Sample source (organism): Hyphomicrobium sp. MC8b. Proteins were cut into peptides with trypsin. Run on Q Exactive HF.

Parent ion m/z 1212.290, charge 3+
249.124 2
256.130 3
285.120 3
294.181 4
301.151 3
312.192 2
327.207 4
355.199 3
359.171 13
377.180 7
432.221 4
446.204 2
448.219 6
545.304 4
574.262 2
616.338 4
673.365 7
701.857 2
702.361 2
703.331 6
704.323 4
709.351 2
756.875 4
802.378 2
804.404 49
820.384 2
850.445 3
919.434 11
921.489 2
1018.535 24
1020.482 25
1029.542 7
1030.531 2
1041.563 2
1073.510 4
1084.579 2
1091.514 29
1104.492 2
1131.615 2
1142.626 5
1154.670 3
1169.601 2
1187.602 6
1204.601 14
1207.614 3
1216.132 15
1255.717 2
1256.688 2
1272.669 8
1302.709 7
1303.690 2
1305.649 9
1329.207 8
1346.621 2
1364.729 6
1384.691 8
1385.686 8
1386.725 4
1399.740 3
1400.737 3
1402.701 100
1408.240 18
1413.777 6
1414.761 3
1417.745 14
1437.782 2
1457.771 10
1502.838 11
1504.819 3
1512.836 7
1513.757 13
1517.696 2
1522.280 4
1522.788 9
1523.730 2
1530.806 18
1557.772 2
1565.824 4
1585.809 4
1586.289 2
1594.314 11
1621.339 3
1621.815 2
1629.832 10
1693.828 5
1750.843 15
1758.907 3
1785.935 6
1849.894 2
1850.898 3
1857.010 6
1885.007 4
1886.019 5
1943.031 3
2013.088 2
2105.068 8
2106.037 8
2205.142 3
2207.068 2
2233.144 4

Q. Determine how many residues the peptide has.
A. A total of 35 residues.

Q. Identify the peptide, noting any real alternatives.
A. FTQAGSEVSALLGRIPSAVGYQPTLATDMGALQER (prob. 99%)

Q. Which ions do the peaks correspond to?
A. b2 = 249.124 | PSA internal = 256.130 | PTL-H2O internal = 294.181 | TQA internal = 301.151 | PTL internal = 312.192 | PSAV internal = 355.199 | b3-H2O = 359.171 | b3 = 377.180 | y3 = 432.221 | GYQP internal = 446.204 | b4 = 448.219 | y4 = 545.304 | b6-H2O = 574.262 | y5 = 616.338 | y6 = 673.365 | y13^2 = 701.857 | y13^2 iso1 = 702.361 | y14-H2O^2 = 756.875 | b8-H2O = 802.378 | y7 = 804.404 | b8 = 820.384 | y8 = 919.434 | y9 = 1020.482 | b11-H2O = 1073.510 | y10 = 1091.514 | y22^2 = 1187.602 | b12 = 1204.601 | b24-NH3^2 = 1207.614 | b24^2 = 1216.132 | b25^2 = 1272.669 | y12 = 1305.649 | y25^2 = 1329.207 | y26^2 = 1364.729 | y13-H2O = 1384.691 | y13-NH3 = 1385.686 | b14-H2O = 1399.740 | b14-NH3 = 1400.737 | y13 = 1402.701 | y27^2 = 1408.240 | b14 = 1417.745 | y28^2 = 1457.771 | a15 = 1502.838 | b15-H2O = 1512.836 | y14-NH3 = 1513.757 | y29^2 = 1522.280 | y29^2 iso1 = 1522.788 | b15 = 1530.806 | y30^2 = 1565.824 | y31-NH3^2 = 1585.809 | y31^2 = 1594.314 | y32-NH3^2 = 1621.339 | y32^2 = 1629.832 | y15 = 1693.828 | y16 = 1750.843 | b18 = 1785.935 | y17 = 1849.894 | y17 iso1 = 1850.898 | a19 = 1857.010 | b19 = 1885.007 | b19 iso1 = 1886.019 | b21 = 2105.068 | b22 = 2233.144

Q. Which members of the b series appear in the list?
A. b2, b3, b4, b8, b12, b14, b15, b18, b19, b21, b22, b24 and b25.